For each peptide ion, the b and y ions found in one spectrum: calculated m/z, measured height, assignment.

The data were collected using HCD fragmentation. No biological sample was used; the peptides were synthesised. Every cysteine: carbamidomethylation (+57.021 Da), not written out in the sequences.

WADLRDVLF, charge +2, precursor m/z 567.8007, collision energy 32
m=166.086;h=73 y1 | m=258.124;h=14 b2 | m=279.170;h=22 y2 | m=757.363;h=33 b6 | m=762.451;h=78 y6 | m=856.431;h=76 b7 |
m=877.478;h=78 y7 | m=948.515;h=100 y8 | m=969.515;h=53 b8

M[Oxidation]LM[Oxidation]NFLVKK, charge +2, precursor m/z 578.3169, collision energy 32
m=147.113;h=67 y1 | m=261.127;h=47 b2 | m=275.208;h=100 y2 | m=374.276;h=40 y3 | m=408.162;h=21 b3 | m=448.257;h=18 y7++ |
m=487.360;h=26 y4 | m=504.799;h=23 y8++ | m=634.429;h=23 y5 | m=669.273;h=36 b5 | m=748.472;h=58 y6 | m=782.358;h=16 b6 |
m=881.426;h=7 b7 | m=895.507;h=78 y7 | m=1008.591;h=17 y8

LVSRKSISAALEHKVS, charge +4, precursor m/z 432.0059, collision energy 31
m=106.050;h=24 y1 | m=205.118;h=13 y2 | m=213.160;h=23 b2 | m=235.640;h=16 y4++ | m=300.161;h=5 y5++ | m=333.213;h=21 y3 |
m=336.214;h=14 b6++ | m=356.703;h=19 y6++ | m=392.222;h=20 y7++ | m=419.250;h=3 b12+++ | m=427.740;h=17 y8++ | m=436.272;h=2 b8++ |
m=456.293;h=1 b4 | m=464.937;h=2 b13+++ | m=470.272;h=88 y4 | m=471.256;h=23 y9++ | m=475.944;h=4 y13+++ | m=504.955;h=100 y14+++ |
m=507.309;h=15 b10++ | m=507.635;h=14 b14+++ | m=527.798;h=2 y10++ | m=537.977;h=74 y15+++ | m=540.658;h=7 b15+++ | m=563.851;h=3 b11++ |
m=571.314;h=2 y11++ | m=584.388;h=7 b5 | m=599.315;h=27 y5 | m=628.372;h=2 b12++ | m=635.362;h=2 y12++ | m=671.420;h=10 b6 |
m=696.902;h=2 b13++ | m=712.399;h=17 y6 | m=713.412;h=6 y13++ | m=783.436;h=14 y7 | m=854.473;h=6 y8 | m=941.505;h=6 y9 |
m=1013.610;h=3 b10

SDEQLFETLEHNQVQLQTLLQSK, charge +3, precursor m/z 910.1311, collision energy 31
m=147.113;h=11 y1 | m=203.066;h=48 b2 | m=234.145;h=30 y2 | m=332.109;h=53 b3 | m=362.203;h=27 y3 | m=460.167;h=54 b4 |
m=475.287;h=45 y4 | m=573.251;h=34 b5 | m=588.372;h=22 y5 | m=689.419;h=40 y6 | m=720.320;h=10 b6 | m=722.323;h=10 b12++ |
m=768.928;h=31 y13++ | m=786.352;h=6 b13++ | m=817.478;h=31 y7 | m=833.450;h=15 y14++ | m=889.992;h=15 y15++ | m=930.562;h=46 y8 |
m=940.515;h=35 y16++ | m=1005.037;h=37 y17++ | m=1058.620;h=48 y9 | m=1078.571;h=100 y18++ | m=1135.113;h=47 y19++ | m=1157.689;h=18 y10 |
m=1192.537;h=4 b10 | m=1199.142;h=13 y20++ | m=1263.664;h=4 y21++ | m=1285.747;h=11 y11 | m=1399.790;h=18 y12 | m=1536.849;h=5 y13 |
m=1665.892;h=4 y14

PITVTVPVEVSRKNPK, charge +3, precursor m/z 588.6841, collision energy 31
m=147.113;h=7 y1 | m=211.144;h=33 b2 | m=244.166;h=13 y2 | m=312.192;h=14 b3 | m=358.208;h=4 y3 | m=411.260;h=3 b4 |
m=414.756;h=1 y7++ | m=479.277;h=2 y8++ | m=512.308;h=2 b5 | m=577.338;h=63 y10++ | m=626.872;h=14 y11++ | m=677.396;h=34 y12++ |
m=726.930;h=20 y13++ | m=729.437;h=3 y6 | m=760.943;h=1 b14++ | m=777.454;h=100 y14++ | m=828.505;h=4 y7 | m=833.996;h=12 y15++ |
m=957.548;h=4 y8 | m=1056.616;h=2 y9 | m=1153.669;h=33 y10 | m=1353.785;h=2 y12

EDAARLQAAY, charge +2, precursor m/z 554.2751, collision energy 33
m=182.081;h=100 y1 | m=245.077;h=11 b2 | m=253.118;h=28 y2 | m=316.114;h=4 b3 | m=324.155;h=2 y3 | m=387.151;h=1 b4 |
m=392.701;h=5 b7++ | m=428.220;h=6 b8++ | m=543.252;h=9 b5 | m=656.336;h=10 b6 | m=721.399;h=6 y6 | m=784.395;h=29 b7 |
m=792.436;h=12 y7 | m=855.432;h=37 b8 | m=863.473;h=21 y8 | m=926.469;h=35 b9 | m=978.500;h=6 y9

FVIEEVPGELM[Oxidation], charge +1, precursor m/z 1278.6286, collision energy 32
m=166.053;h=6 y1 | m=247.144;h=11 b2 | m=279.137;h=12 y2 | m=360.228;h=5 b3 | m=465.201;h=3 y4 | m=489.271;h=7 b4 |
m=562.254;h=100 y5 | m=618.313;h=10 b5 | m=661.323;h=5 y6 | m=717.382;h=2 b6

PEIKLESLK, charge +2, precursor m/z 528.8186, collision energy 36
m=147.113;h=61 y1 | m=227.103;h=100 b2 | m=260.197;h=7 y2 | m=340.187;h=7 b3 | m=347.229;h=22 y3 | m=476.271;h=8 y4 |
m=589.356;h=36 y5 | m=710.408;h=6 b6 | m=717.451;h=48 y6 | m=797.440;h=8 b7 | m=830.535;h=63 y7 | m=959.577;h=34 y8

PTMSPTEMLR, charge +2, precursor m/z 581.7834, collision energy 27
m=175.119;h=6 y1 | m=199.108;h=45 b2 | m=288.203;h=2 y2 | m=330.148;h=10 b3 | m=373.697;h=9 y6++ | m=417.180;h=19 b4 |
m=419.243;h=5 y3 | m=649.334;h=2 y5 | m=746.387;h=85 y6 | m=833.419;h=70 y7 | m=964.459;h=100 y8 | m=1065.507;h=57 y9

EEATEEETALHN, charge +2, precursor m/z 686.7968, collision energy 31
m=133.061;h=6 y1 | m=259.092;h=87 b2 | m=270.120;h=100 y2 | m=330.130;h=27 b3 | m=383.204;h=39 y3 | m=431.177;h=15 b4 |
m=454.241;h=36 y4 | m=471.712;h=3 y8++ | m=522.236;h=9 y9++ | m=555.289;h=57 y5 | m=557.754;h=4 y10++ | m=560.220;h=9 b5 |
m=684.331;h=61 y6 | m=689.262;h=3 b6 | m=813.374;h=96 y7 | m=942.416;h=73 y8 | m=1043.464;h=54 y9 | m=1114.501;h=47 y10